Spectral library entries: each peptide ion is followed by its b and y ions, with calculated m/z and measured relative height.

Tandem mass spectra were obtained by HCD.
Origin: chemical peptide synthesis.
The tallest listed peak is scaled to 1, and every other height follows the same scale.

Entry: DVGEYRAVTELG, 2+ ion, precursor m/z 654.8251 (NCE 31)
(189.123;0.35) y2+
(215.103;0.28) b2+
(272.124;0.07) b3+
(318.166;0.02) y3+
(396.188;0.02) b7++
(401.167;0.03) b4+
(419.214;0.03) y4+
(445.722;0.01) b8++
(496.246;0.03) b9++
(560.767;0.04) b10++
(745.420;0.04) y7+
(791.368;0.08) b7+
(890.437;0.24) b8+
(908.484;0.15) y8+
(991.484;0.19) b9+
(1037.526;0.03) y9+
(1094.548;0.44) y10+
(1120.527;1.00) b10+

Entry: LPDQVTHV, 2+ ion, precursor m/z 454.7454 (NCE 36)
(255.145;0.96) y2+
(356.193;0.69) y3+
(398.203;1.00) y7++
(455.261;0.30) y4+
(583.320;0.25) y5+
(698.347;0.85) y6+
(795.400;0.32) y7+

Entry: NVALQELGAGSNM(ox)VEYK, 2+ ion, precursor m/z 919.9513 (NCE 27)
(147.113;0.08) y1+
(214.119;0.58) b2+
(285.156;0.91) b3+
(310.176;0.22) y2+
(398.240;0.28) b4+
(439.219;0.15) y3+
(526.298;0.12) b5+
(538.287;0.09) y4+
(655.341;0.32) b6+
(685.323;0.05) y5+
(721.335;0.04) y13++
(768.425;0.18) b7+
(777.877;0.03) y14++
(799.365;0.08) y6+
(813.396;0.03) y15++
(825.446;0.06) b8+
(886.398;0.12) y7+
(896.484;0.08) b9+
(943.419;0.54) y8+
(953.505;0.02) b10+
(1014.456;0.25) y9+
(1040.537;0.01) b11+
(1071.478;1.00) y10+
(1184.562;0.42) y11+
(1301.615;0.01) b13+
(1313.604;0.33) y12+
(1400.684;0.02) b14+
(1441.663;0.24) y13+
(1529.726;0.01) b15+
(1554.747;0.12) y14+
(1625.784;0.08) y15+

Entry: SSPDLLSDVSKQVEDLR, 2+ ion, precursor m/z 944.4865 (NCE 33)
(175.071;0.03) b2+
(175.119;0.11) y1+
(288.203;0.74) y2+
(387.151;0.11) b4+
(403.230;0.08) y3+
(487.767;0.01) y8++
(500.235;0.16) b5+
(532.273;0.06) y4+
(594.815;0.02) y10++
(613.319;0.04) b6+
(631.341;0.09) y5+
(638.331;0.09) y11++
(694.873;0.10) y12++
(751.415;0.17) y13++
(759.400;0.15) y6+
(808.928;0.04) y14++
(815.378;0.02) b8+
(857.455;0.64) y15++
(887.495;0.14) y7+
(900.971;0.06) y16++
(914.447;0.02) b9+
(974.527;0.44) y8+
(1073.595;0.33) y9+
(1188.622;0.30) y10+
(1257.632;0.08) b12+
(1275.654;1.00) y11+
(1356.701;0.01) b13+
(1388.738;0.43) y12+
(1485.743;0.01) b14+
(1501.822;0.07) y13+
(1600.770;0.08) b15+
(1616.849;0.07) y14+
(1713.902;0.04) y15+